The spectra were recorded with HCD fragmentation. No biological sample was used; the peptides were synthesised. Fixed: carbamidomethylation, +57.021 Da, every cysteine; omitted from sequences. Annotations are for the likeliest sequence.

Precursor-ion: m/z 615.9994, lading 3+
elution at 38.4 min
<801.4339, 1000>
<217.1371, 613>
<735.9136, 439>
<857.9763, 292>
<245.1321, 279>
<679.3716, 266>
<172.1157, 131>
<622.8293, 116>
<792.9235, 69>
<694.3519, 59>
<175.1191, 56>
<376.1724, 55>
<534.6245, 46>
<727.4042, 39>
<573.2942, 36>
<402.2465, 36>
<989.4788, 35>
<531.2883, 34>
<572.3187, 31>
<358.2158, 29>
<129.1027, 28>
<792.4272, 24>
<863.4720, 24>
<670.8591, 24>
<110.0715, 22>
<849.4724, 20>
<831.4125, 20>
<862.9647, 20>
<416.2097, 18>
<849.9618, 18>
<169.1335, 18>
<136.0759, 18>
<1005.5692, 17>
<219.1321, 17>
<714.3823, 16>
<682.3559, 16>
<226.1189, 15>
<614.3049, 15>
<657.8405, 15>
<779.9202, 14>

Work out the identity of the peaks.
Imm-H at 110.0715, Imm-Y at 136.0759, y1 at 175.1191, a2 at 217.1371, b2 at 245.1321, LML internal at 358.2158, b3 at 376.1724, y3 at 402.2465, y6++ at 416.2097, y4 at 531.2883, y13+++ at 534.6245, y14+++ at 572.3187, y9++ at 573.2942, y10++ at 622.8293, y11-NH3++ at 670.8591, y11++ at 679.3716, y5 at 694.3519, y12-NH3++ at 727.4042, y12++ at 735.9136, y13-H2O++ at 792.4272, y13-NH3++ at 792.9235, y13++ at 801.4339, y6 at 831.4125, y14++ at 857.9763, y8 at 989.4788

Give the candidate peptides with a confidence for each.
- MLMLLVRGTHYENLR | 0.99